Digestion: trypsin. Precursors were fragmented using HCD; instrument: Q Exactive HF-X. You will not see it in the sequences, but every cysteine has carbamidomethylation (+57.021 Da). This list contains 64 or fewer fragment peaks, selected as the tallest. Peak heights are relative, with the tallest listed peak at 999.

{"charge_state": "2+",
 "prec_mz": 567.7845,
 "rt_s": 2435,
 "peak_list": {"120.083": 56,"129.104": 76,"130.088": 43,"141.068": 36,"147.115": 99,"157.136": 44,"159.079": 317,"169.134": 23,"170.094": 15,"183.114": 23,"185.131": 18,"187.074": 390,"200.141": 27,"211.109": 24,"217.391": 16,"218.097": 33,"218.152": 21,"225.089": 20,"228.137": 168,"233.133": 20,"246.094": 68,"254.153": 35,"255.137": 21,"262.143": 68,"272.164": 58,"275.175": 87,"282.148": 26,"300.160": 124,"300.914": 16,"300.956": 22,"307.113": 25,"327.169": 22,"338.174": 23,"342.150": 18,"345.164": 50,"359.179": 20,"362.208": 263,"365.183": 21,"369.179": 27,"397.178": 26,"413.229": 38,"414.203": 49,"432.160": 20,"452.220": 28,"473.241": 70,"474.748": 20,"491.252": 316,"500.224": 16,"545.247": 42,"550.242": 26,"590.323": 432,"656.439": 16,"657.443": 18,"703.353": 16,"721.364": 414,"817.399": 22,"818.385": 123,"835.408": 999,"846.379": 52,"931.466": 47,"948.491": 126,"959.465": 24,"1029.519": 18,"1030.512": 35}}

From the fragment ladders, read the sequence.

The precursor ion at m/z 567.7845 carries charge 2+, so its neutral mass is 1133.554 Da.

Start at 19.018 (water plus a proton) and follow the y series from the C-terminus:
y1 147.115: +128.097 = K
y2 218.152: +71.037 = A
y3 275.175: +57.023 = G
y4 362.208: +87.033 = S
y5 491.252: +129.044 = E
y6 590.323: +99.071 = V
y7 721.364: +131.041 = M
y8 835.408: +114.044 = N
y9 948.491: +113.083 = L/I
Remaining mass between the last y ion and MH+: 186.07 = a gap that fits W, or A + D, or E + G (order open)

The b series is read from the N-terminus and starts from a proton (1.007):
b? 187.074: +186.067 = a gap that fits W, or A + D, or E + G (order open)
b? 300.160: +113.086 = L/I
b? 414.203: +114.043 = N
b? 545.247: +131.044 = M

What the steps support is [186.067]LNMVESGAK; they leave the rest open. Read L as L or I.

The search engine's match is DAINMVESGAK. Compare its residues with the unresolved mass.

DA accounts for the 186.067 gap (calc. 186.064).
Total: 1133.539 Da calculated, 1133.554 Da from the precursor.

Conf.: firm, 99%
Assignments: 835.408 (y8), 590.323 (y6), 721.364 (y7), 187.074 (b2), 159.079 (a2), 491.252 (y5), 362.208 (y4), 228.137 (internal IN), 948.491 (y9), 300.160 (b3), 818.385 (y8-NH3), 147.115 (y1), 275.175 (y3), 129.104 (y1-H2O), 473.241 (y5-H2O), 246.094 (internal NM), 272.164 (a3), 345.164 (internal NMV), 414.203 (b4), 931.466 (y9-NH3), 157.136 (internal AI-CO), 130.088 (y1-NH3), 545.247 (b5), 218.097 (internal NM-CO), 200.141 (y2-H2O), 397.178 (b4-NH3), 282.148 (b3-H2O), 817.399 (y8-H2O), 218.152 (y2), 474.748 (y9++), 359.179 (internal INM), 185.131 (internal AI), 703.353 (y7-H2O)